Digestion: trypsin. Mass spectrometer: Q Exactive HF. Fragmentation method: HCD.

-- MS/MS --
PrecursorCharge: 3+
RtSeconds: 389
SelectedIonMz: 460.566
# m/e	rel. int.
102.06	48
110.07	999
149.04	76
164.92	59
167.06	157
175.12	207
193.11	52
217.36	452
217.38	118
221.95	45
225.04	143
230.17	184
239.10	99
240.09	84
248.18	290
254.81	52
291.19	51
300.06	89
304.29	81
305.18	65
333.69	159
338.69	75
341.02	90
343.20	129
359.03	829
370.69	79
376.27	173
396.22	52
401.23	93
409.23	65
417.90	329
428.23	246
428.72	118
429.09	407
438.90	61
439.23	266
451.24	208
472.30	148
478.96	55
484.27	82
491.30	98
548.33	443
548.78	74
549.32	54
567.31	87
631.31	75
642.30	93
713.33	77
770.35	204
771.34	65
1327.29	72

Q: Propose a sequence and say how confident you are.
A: [TMT6plex]-NGM[Oxidation]M[Oxidation]HGDK[TMT6plex], 98%

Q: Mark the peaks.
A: 110.07 is imm. H; 230.17 is cleaved tag; 343.20 is y4^2+; 376.27 is y1; 401.23 is b2; 439.23 is parent-CH4SO^3+; 484.27 is b3-CH4SO; 491.30 is y2; 548.33 is y3; 631.31 is b4-CH4SO

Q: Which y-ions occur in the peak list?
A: y1, y2, y3 and y4.

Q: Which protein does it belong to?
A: Beta-2-glycoprotein 1 (Apoh, P26644), residues 240 to 247.

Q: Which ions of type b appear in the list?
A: b2.

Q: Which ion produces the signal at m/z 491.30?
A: That peak, m/z 491.30, is y2: the last 2 residues (DK), charge 1+.